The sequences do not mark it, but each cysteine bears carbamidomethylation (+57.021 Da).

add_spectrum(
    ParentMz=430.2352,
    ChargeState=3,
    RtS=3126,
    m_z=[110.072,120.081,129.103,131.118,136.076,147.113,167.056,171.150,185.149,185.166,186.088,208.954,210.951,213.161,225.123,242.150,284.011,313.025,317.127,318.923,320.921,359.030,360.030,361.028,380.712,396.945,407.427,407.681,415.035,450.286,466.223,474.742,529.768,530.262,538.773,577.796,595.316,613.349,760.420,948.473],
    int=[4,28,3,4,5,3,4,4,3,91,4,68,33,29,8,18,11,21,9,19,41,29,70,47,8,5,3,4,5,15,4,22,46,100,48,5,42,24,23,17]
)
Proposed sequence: VLQGMFYFRK, very high
Mods: none; Elemental formula: C62H93N15O13S; Calculated mass: 1287.6798 Da; Precursor mass error: +3.1 ppm; Residues whose order the peaks leave open: G4-M5, F8-R9
Annotation: 120.081 -> imm. F | 129.103 -> y1-H2O | 136.076 -> imm. Y | 147.113 -> y1 | 185.166 -> a2 | 186.088 -> internal-QG | 213.161 -> b2 | 242.150 -> internal-LQ | 317.127 -> internal-QGM | 380.712 -> y5^2+ | 450.286 -> y3 | 474.742 -> y7^2+ | 530.262 -> y8-NH3^2+ | 538.773 -> y8^2+ | 595.316 -> y9^2+ | 613.349 -> y4 | 760.420 -> y5 | 948.473 -> y7

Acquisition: The sample comes from Homo sapiens. The fragments were produced by HCD.